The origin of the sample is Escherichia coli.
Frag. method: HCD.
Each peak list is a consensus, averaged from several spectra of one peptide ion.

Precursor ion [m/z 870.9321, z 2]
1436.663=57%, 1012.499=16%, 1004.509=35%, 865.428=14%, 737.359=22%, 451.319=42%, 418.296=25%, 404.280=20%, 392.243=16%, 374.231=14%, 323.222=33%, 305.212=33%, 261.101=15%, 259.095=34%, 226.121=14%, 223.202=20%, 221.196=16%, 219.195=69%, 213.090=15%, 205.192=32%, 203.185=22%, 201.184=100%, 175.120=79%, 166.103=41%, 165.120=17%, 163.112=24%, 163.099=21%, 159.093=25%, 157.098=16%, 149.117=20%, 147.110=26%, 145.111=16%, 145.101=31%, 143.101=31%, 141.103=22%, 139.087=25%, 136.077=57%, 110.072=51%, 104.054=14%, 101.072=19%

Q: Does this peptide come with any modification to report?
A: Yes, the following: an iTRAQ 8-plex tag on the N-terminus.

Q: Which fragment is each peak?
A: [(101.072, "Imm-Q"), (104.054, "Imm-M"), (136.077, "Imm-Y"), (175.120, "y1"), (305.212, "cleaved tag"), (392.243, "b1"), (737.359, "b4"), (865.428, "b5"), (1004.509, "y7"), (1012.499, "b6"), (1436.663, "b9-NH3")]

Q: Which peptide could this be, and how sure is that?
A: [iTRAQ8plex]-STEDQFFMYLR 99%

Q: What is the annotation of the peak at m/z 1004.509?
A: m/z 1004.509 represents y7, namely the last 7 residues (QFFMYLR), charge 1+.

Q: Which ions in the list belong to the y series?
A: y1 and y7.